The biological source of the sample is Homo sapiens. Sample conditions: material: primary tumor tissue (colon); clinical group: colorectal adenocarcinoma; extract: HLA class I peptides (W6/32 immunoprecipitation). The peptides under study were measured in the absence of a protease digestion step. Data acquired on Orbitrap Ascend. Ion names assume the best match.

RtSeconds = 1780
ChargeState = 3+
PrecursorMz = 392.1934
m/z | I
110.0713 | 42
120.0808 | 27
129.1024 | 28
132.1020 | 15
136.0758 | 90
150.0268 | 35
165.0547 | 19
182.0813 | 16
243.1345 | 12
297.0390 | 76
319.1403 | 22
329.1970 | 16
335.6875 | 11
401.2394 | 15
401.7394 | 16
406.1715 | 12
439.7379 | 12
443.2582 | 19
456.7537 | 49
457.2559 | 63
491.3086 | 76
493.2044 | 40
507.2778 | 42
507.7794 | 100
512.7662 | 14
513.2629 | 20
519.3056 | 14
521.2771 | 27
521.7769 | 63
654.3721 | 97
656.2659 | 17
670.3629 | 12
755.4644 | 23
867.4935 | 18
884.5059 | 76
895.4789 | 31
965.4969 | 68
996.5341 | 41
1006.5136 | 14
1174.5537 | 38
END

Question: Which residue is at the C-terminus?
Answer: Tyrosine [Y].

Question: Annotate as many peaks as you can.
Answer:
136.0758	imm(Y)
491.3086	a(4)
110.0713	imm(H)
493.2044	y(4)
120.0808	imm(F)
319.1403	y(2)
656.2659	y(5)
182.0813	y(1)
519.3056	b(4)
406.1715	y(3)

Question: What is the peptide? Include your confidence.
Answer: RKSFYSSHY
Confidence in the match: 99%

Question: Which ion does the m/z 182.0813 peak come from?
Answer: For m/z 182.0813, the assignment is y(1): the last residue (Y), charge 1+.

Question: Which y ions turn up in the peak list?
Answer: y1, y2, y3, y4 and y5.

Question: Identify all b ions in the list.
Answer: b4.